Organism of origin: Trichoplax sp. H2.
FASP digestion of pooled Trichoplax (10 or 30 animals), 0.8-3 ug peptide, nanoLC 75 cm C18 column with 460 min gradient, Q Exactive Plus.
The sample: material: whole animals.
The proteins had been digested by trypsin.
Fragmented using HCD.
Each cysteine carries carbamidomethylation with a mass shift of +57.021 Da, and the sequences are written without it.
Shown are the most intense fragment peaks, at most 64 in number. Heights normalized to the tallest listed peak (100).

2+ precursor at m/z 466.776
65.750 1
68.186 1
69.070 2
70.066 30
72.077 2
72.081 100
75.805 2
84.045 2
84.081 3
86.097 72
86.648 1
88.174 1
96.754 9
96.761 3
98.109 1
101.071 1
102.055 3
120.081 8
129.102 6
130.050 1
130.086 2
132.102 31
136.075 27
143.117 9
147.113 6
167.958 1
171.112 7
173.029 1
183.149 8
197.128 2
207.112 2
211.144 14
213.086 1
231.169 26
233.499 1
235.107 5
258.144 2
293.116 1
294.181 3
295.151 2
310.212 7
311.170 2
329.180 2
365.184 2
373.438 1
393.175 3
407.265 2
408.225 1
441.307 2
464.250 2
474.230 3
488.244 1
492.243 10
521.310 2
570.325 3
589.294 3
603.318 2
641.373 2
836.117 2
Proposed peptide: VASAYPIVL
Match confidence: 99%
PTMs: none
Molecular formula: C45H73N9O12
Calculated monoisotopic mass: 931.5379 Da
From protein: Uridylate-specific endoribonuclease (TRIADDRAFT_37961, B3S1B2)
Residues: 278-286
Observed mass: 931.537 Da
Stretches of unproven order: V1-A2
Fragment annotation:
mz,ion
70.066,immonium P
72.081,immonium V
86.097,immonium L/I
132.102,y1
136.075,immonium Y
143.117,a2
171.112,b2
183.149,int PI-CO
207.112,int AY-CO
211.144,int PI
231.169,y2
235.107,int AY
258.144,b3
310.212,int PIV
311.170,b4-H2O
329.180,b4
393.175,int ASAY
441.307,y4
464.250,a5
474.230,b5-H2O
492.243,b5
589.294,b6